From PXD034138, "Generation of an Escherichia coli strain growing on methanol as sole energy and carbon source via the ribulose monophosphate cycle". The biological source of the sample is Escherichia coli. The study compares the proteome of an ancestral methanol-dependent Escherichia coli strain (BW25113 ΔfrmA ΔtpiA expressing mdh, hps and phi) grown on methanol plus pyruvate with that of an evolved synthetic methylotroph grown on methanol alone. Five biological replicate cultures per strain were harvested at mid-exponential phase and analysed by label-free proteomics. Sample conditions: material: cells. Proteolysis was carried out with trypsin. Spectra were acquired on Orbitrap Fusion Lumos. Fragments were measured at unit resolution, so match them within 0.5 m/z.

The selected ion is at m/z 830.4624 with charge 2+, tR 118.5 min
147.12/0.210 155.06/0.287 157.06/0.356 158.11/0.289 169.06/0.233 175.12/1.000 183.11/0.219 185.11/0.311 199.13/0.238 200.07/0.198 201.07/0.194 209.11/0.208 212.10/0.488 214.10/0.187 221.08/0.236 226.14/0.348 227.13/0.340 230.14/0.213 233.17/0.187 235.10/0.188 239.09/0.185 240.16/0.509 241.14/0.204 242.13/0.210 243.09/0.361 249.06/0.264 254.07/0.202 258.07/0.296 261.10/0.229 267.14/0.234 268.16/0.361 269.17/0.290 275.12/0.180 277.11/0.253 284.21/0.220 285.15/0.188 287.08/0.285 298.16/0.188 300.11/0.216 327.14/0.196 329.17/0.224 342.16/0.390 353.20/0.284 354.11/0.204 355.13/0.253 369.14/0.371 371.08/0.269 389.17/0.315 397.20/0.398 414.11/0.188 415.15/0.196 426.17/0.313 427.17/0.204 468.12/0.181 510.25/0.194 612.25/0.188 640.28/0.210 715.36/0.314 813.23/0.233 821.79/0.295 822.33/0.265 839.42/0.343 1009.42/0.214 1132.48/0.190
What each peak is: y1 = 175.12; b3 = 414.11; b5 = 640.28; b7 = 839.42; b9 = 1009.42; y1-H2O = 157.06; y2-NH3 = 287.08; b2-H2O = 267.14; b2-NH3 = 268.16; b3-NH3 = 397.20; b4-NH3 = 510.25; a5 = 612.25
Possible identities:
1) RQELLAQLGVTFER: 0.90
Elemental formula: C73H122N22O22; Theoretical neutral mass: 1658.9104 Da; Error: -0.1 ppm; Intensity explained: 23%; Bonds covered: 5 of 13; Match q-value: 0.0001; Protein match: dTTP/UTP pyrophosphatase (yhdE, P58629); Position in protein: 13-26; Observed mass: 1658.910 Da; Residues whose order the peaks leave open: R1-E3, A6-Q7, L8-G9, V10-E13